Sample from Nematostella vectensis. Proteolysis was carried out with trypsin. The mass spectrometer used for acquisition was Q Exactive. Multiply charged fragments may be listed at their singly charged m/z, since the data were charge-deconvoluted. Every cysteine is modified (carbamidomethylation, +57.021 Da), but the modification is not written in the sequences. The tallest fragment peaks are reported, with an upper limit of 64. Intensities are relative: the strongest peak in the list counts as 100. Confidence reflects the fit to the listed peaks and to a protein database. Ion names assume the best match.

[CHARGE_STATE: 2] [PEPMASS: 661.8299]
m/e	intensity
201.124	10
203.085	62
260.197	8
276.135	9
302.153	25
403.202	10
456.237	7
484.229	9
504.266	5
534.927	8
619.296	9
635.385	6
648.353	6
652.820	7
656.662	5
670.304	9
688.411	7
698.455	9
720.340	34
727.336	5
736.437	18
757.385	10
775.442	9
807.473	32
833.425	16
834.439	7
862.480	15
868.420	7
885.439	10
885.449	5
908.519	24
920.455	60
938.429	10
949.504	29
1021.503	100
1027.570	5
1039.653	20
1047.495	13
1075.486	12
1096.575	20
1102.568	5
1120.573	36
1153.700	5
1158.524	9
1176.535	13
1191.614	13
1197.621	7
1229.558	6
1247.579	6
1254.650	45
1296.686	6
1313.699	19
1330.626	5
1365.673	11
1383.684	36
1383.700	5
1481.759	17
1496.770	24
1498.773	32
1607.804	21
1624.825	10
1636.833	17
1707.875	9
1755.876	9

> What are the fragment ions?
260.197 -> y2 +IK, 504.266 -> y4 +ED, 619.296 -> y5 +D, 720.340 -> y6 +T, 833.425 -> y7 +L, 920.455 -> y8 +S, 1021.503 -> y9 +T, 1120.573 -> y10 +V, 1191.614 -> y11 +A, 203.085 -> b2 +MA, 302.153 -> b3 +V, 403.202 -> b4 +T, 1176.535 -> b11, 1102.568 -> y10-18, 1158.524 -> b11-18, 652.820 -> precursor-18^2

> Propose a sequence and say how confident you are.
MAVTSLTDEDIK
Probability: 99%
Alternatives: -

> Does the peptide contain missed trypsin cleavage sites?
Missed cleavages: none.

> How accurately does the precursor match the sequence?
Since the calculated m/z is 661.8290, the error works out to +1.3 ppm.